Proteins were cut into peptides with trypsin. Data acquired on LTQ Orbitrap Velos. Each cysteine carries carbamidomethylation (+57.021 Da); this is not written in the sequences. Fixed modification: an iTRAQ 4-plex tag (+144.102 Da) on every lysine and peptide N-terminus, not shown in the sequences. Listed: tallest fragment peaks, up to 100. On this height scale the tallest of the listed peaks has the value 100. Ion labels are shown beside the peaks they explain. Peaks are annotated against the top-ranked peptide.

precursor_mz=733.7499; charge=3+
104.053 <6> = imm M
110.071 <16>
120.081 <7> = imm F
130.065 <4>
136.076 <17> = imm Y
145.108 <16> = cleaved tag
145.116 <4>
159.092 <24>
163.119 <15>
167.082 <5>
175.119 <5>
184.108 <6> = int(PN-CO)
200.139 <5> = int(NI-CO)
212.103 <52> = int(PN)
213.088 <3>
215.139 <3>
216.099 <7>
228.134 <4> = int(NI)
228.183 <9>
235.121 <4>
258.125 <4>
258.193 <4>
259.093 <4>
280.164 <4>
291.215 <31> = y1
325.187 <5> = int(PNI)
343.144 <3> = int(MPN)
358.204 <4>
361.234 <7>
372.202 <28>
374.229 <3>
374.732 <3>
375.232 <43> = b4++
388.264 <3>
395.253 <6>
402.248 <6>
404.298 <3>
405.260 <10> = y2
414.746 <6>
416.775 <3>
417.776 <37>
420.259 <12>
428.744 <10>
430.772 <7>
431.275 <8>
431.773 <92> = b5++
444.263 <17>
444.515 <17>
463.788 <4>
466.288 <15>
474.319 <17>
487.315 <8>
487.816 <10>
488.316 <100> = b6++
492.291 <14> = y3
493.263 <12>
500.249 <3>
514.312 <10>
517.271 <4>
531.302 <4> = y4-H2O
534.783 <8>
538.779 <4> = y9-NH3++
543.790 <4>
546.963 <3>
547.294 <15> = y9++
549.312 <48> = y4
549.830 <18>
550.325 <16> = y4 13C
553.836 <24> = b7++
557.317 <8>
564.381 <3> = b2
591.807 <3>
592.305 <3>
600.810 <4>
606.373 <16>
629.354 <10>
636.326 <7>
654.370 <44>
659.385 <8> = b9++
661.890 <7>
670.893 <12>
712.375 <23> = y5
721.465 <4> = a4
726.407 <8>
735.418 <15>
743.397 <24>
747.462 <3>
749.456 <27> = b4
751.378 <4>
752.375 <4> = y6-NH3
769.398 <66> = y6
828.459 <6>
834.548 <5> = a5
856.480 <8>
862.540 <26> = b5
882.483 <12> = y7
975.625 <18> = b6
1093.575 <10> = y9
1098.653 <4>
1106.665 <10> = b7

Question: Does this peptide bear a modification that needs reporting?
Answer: Negative.

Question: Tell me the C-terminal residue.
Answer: Lysine, written K.

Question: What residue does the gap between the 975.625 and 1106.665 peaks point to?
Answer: The separation is 131.040, consistent with methionine (M) at residue mass 131.040.

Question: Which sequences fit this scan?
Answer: FKGQILMPNIGYGSNK
Match confidence: 99%

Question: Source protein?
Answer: Large ribosomal subunit protein eL32 (RPL32, P62910), residues 49 to 64.

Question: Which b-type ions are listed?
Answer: b2, b4, b5, b6, b7 and b9.